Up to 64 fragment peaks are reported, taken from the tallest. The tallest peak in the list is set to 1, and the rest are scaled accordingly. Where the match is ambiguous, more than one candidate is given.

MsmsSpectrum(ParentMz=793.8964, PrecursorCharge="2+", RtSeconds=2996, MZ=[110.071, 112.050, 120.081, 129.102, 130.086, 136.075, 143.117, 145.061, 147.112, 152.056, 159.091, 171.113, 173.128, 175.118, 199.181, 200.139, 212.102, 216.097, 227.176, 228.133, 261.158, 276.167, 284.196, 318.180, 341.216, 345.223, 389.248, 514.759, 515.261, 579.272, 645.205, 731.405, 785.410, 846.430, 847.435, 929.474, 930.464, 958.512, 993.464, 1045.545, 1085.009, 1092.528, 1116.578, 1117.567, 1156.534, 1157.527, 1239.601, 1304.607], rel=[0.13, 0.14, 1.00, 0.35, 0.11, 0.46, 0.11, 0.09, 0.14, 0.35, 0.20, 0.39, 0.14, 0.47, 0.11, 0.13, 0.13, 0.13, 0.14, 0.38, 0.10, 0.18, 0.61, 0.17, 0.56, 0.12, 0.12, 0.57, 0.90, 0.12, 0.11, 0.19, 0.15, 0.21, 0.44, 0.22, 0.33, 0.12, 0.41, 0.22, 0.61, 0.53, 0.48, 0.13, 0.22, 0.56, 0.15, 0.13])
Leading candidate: IGLFYM[Oxidation]DNDLITR
How sure: firm
Modified residues: oxidation on M6
Molecular formula: C71H111N17O22S
Error: -1.8 ppm
Bonds covered: 9 of 12
Protein: 26S proteasome non-ATPase regulatory subunit 6 (PSMD6, Q15008)
Labelled peaks: 120.08 is Imm-F, 284.20 is b3, 1092.53 is y9-CH4SO, 175.12 is y1, 136.08 is Imm-Y, 993.46 is y8, 171.11 is b2, 1156.53 is y9, 929.47 is y8-CH4SO, 846.43 is y7, 731.41 is y6, 276.17 is y2, 318.18 is internal GLF, 1239.60 is y10-CH4SO, 389.25 is y3, 143.12 is a2

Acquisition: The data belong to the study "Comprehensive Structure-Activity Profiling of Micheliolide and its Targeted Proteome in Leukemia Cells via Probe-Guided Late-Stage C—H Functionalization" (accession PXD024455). Source species: Homo sapiens. Sample details: strain: M9-ENL1; material: cell lysate; extract: neutravidin pull-down with biotinylated micheliolide probe. Proteins were proteolysed with trypsin. Data were collected with HCD fragmentation on Q Exactive Plus.